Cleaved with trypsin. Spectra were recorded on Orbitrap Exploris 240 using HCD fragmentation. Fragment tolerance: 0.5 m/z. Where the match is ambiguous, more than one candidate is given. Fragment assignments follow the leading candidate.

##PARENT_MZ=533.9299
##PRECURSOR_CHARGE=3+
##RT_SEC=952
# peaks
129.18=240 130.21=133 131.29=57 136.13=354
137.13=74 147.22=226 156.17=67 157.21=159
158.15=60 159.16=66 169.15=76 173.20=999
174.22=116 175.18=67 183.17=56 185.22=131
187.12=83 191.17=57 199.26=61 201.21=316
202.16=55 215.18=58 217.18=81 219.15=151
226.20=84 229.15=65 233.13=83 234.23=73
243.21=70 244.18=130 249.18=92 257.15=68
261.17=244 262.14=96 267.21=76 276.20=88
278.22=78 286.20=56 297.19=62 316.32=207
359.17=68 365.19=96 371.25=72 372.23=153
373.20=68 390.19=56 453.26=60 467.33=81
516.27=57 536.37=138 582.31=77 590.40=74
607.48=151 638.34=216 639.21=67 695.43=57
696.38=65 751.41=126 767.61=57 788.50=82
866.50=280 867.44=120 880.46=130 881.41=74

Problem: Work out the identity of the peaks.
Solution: y2 at 261.17, y1-H2O at 129.18, y1 at 147.22, a2 at 157.21, y3-NH3 at 372.23, y5 at 607.48, y4 at 536.37, b2 at 185.22, b8 at 880.46, y2-NH3 at 244.18, b8+i at 881.41, y5-NH3 at 590.40, y3-H2O at 371.25, y2-H2O at 243.21, y8^2 at 453.26, b6 at 695.43

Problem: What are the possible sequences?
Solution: {"LADEHEANIAFQNK": "almost certain"}

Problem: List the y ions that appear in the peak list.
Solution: y1, y2, y4, y5 and y8.